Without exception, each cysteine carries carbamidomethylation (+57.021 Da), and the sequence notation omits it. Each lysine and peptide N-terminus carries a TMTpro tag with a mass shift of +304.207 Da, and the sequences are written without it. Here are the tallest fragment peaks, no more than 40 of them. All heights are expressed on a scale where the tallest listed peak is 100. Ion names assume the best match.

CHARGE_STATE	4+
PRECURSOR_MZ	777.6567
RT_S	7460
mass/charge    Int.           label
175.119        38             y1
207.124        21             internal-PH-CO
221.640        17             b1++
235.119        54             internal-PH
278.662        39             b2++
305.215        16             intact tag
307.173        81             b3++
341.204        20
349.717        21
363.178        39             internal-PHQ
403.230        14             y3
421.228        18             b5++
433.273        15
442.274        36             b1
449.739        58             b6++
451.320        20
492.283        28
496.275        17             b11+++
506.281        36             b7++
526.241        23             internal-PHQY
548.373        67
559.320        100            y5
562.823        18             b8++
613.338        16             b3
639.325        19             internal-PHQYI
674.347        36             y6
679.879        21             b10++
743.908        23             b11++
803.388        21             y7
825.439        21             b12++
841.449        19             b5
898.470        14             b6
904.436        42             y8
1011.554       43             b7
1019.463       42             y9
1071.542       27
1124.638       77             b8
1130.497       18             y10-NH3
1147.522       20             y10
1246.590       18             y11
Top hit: HNGIDGLIPHQYIVVQDTEDGVVER (0.99)
Modifications: only the fixed ones
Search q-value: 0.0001
Order taken from the database: I4-D5, P9-H10, I13-V14, G21-V22, V23-E24

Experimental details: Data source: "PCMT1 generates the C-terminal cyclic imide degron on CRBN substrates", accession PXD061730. The study's record names Homo sapiens and Mus musculus. Sample conditions: run type: fraction series; material: hippocampus; tmt channels: wild type and Crbn knockout mice (4 each); fraction: 14. Digestion of the proteins employed trypsin. Spectra were recorded on Orbitrap Eclipse using HCD fragmentation.